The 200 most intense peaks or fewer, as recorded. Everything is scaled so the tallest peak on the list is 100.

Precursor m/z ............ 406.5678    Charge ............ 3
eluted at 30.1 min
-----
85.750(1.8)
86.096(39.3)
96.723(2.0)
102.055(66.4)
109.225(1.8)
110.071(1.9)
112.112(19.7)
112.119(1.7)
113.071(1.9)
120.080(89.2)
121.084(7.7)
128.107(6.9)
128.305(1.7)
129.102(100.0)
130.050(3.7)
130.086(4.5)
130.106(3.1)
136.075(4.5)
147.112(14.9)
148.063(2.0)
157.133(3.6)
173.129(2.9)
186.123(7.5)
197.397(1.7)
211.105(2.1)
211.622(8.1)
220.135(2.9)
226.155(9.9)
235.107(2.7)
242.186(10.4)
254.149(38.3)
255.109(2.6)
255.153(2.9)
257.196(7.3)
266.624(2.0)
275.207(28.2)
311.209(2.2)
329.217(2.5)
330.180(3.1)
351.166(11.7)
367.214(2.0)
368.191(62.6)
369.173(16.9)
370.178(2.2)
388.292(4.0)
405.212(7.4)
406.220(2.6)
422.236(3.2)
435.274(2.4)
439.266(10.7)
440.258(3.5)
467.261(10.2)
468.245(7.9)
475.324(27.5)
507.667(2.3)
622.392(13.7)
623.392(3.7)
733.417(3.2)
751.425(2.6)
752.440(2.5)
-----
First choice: (+26.02)-LNNVEFSLKK (0.85)
PTMs: an acetaldehyde adduct on the N-terminus; Calculated mass: 1216.6816 Da; Mass error: -0.0 ppm; Intensity explained: 84%; Cleavages seen: 8 of 9
Peak labels:
- 147.11: y1
- 275.21: y2
- 388.29: y3
- 475.32: y4
- 622.39: y5
- 751.43: y6
- 254.15: b2
- 368.19: b3
- 467.26: b4
- 129.10: y1-H2O
- 130.09: y1-NH3
- 257.20: y2-H2O
- 733.42: y6-H2O
- 367.21: y6-H2O++
- 351.17: b3-NH3
- 112.11: a1
- 226.16: a2
- 439.27: a4
- 235.11: int(FS)
- 242.19: int(LK)
- 311.21: int(SLK-H2O)
- 329.22: int(SLK)
- 86.10: Imm-L/I
- 102.06: Imm-E
- 120.08: Imm-F
- 121.08: Imm-F isotope
- 130.11: y1-H2O isotope
- 255.15: b2 isotope
- 623.39: y5 isotope

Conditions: Organism of origin: Saccharomyces cerevisiae. The study maps sites on the H3K79 methyltransferase Dot1p that are phosphorylated by the MAP kinase Hog1p, using in vitro kinase assays with dead-kinase controls (Hog1p-K52R, Hog1p-D144A) to rule out co-purified kinases. This entry holds one run: Dot1p purified from a yeast hog1 slt2 double-knockout strain. Sample conditions: material: purified Dot1p protein (gel band). Proteolysis was carried out with trypsin. Instrument = Q Exactive HF.